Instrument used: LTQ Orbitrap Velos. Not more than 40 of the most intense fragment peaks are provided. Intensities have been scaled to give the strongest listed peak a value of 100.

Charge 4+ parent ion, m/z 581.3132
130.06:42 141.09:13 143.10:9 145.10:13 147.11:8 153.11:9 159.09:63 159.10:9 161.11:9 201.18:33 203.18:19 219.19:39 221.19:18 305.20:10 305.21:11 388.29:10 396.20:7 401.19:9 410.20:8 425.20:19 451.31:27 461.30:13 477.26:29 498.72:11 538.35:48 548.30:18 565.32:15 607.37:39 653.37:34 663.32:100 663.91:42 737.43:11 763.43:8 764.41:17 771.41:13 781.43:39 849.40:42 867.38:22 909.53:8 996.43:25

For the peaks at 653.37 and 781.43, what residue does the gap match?
Observed 128.06, residue mass 128.06, matched to glutamine (Q).

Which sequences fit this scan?
[iTRAQ8plex]-GDADWM[Oxidation]LK[iTRAQ8plex]QDSK[iTRAQ8plex]
ID confidence: very strong, 99%

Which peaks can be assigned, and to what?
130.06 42 ?
141.09 13 ?
143.10 9 ?
145.10 13 ?
147.11 8 ?
153.11 9 ?
159.09 63 imm. W
159.10 9 ?
161.11 9 ?
201.18 33 ?
203.18 19 ?
219.19 39 ?
221.19 18 ?
305.20 10 ?
305.21 11 intact tag
388.29 10 ?
396.20 7 ?
401.19 9 ?
410.20 8 ?
425.20 19 ?
451.31 27 y1
461.30 13 ?
477.26 29 b2
498.72 11 ?
538.35 48 y2
548.30 18 b3
565.32 15 prec-CH4SO^4+
607.37 39 y5^2+
653.37 34 y3
663.32 100 b4
663.91 42 y6^2+
737.43 11 y7^2+
763.43 8 y4-H2O
764.41 17 y4-NH3
771.41 13 b8^2+
781.43 39 y4
849.40 42 b5
867.38 22 ?
909.53 8 ?
996.43 25 b6

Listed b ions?
b2, b3, b4, b5, b6 and b8.